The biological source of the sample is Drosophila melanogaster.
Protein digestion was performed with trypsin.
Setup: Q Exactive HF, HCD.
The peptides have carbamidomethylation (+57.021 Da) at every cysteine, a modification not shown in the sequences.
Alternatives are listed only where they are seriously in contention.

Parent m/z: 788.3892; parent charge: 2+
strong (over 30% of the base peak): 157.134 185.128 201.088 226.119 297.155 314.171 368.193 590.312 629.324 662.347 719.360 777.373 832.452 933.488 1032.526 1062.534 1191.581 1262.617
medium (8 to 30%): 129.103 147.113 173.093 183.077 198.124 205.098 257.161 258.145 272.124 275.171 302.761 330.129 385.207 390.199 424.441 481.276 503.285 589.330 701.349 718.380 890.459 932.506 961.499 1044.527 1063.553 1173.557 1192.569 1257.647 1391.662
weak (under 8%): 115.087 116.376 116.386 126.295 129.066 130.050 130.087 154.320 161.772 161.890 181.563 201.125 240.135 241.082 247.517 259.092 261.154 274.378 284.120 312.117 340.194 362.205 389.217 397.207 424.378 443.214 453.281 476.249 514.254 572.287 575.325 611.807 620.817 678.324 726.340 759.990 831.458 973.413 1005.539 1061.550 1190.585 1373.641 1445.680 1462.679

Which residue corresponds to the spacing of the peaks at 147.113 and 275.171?
The two peaks differ by 128.058; this matches glutamine (Q), residue mass 128.059.

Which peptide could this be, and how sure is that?
LAEAEETIESLN[Deamidated]QK
How sure: 99%

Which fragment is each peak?
129.103 = y1-H2O; 130.087 = y1-NH3; 147.113 = y1; 157.134 = a2; 173.093 = internal-AE-CO; 183.077 = internal-AE-H2O; 185.128 = b2; 201.088 = internal-AE; 201.125 = internal-SL; 241.082 = internal-EE-H2O; 257.161 = y2-H2O; 258.145 = y2-NH3; 259.092 = internal-EE; 272.124 = internal-AEA; 275.171 = y2; 312.117 = internal-EAE-H2O; 314.171 = b3; 330.129 = internal-EAE; 385.207 = b4; 390.199 = y3; 503.285 = y4; 514.254 = b5; 590.312 = y5; 701.349 = y6-H2O; 719.360 = y6; 726.340 = b7-H2O; 832.452 = y7; 933.488 = y8; 1044.527 = y9-H2O; 1062.534 = y9; 1173.557 = y10-H2O; 1191.581 = y10; 1262.617 = y11; 1373.641 = y12-H2O; 1391.662 = y12; 1445.680 = y13-NH3; 1462.679 = y13

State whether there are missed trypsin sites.
No site was missed.